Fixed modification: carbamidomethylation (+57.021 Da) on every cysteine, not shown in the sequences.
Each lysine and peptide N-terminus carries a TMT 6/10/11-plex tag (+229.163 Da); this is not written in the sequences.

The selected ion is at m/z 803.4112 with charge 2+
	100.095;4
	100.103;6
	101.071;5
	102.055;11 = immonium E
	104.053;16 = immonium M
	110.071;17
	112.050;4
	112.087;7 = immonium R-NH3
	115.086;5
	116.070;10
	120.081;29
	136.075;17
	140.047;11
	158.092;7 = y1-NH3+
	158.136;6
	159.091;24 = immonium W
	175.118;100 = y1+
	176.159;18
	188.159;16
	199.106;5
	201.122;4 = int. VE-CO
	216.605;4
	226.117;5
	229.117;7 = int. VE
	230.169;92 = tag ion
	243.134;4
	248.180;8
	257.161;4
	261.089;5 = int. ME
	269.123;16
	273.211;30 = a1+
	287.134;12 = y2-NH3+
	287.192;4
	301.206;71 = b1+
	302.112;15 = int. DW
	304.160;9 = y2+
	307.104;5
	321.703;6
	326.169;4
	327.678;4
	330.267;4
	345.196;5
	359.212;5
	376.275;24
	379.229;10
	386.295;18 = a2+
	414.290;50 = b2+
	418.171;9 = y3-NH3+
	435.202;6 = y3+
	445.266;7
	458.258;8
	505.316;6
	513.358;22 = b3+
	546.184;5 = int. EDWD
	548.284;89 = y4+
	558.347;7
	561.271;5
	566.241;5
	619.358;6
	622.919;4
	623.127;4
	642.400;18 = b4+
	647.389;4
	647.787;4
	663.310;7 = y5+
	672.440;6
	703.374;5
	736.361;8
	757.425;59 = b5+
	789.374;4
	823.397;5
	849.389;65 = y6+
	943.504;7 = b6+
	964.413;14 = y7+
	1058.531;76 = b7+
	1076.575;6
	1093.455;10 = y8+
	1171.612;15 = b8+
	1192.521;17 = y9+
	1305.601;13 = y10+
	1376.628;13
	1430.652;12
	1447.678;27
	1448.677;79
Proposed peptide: AIVEDWDLMER [99%]
Mods: only the fixed ones
Chemical formula: C68[13C]4H113N16[15N]O22S
Theoretical neutral mass: 1604.8071 Da
Error: +0.4 ppm
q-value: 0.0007
Measured neutral mass: 1604.808 Da

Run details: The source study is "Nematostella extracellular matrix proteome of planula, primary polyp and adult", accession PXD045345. The biological source of the sample is Nematostella vectensis. Sample conditions: material: decellularized mesoglea (extracellular matrix). Digestion: trypsin. Instrument | Q Exactive.